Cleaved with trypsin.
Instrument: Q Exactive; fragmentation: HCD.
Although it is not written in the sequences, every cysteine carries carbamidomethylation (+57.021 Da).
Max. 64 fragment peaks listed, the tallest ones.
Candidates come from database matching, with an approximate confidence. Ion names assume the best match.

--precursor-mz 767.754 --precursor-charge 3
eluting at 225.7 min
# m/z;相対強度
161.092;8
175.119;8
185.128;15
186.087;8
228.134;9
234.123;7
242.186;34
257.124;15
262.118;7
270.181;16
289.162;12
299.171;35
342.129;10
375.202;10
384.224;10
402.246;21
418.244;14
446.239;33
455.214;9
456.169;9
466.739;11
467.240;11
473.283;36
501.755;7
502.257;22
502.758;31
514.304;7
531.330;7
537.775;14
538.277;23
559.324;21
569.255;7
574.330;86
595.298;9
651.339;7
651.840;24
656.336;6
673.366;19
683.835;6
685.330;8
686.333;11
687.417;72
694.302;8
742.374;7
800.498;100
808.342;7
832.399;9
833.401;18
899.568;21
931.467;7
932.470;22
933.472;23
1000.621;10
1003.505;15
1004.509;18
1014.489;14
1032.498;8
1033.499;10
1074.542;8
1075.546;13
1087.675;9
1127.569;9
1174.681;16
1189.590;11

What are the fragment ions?
175.119 [y1], 185.128 [b2], 289.162 [y2], 299.171 [b3], 375.202 [internal-LNF], 402.246 [y3], 418.244 [a4], 446.239 [b4], 473.283 [y4], 531.330 [a5], 559.324 [b5], 574.330 [y5], 656.336 [b6-NH3], 673.366 [b6], 687.417 [y6]

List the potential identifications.
ALNFINPEEISSTVVLTALNR (99%)

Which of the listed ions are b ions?
b2, b3, b4, b5 and b6.

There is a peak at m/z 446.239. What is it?
That peak, m/z 446.239, is b4: the first 4 residues (ALNF), charge 1+.

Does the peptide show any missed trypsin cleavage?
None present.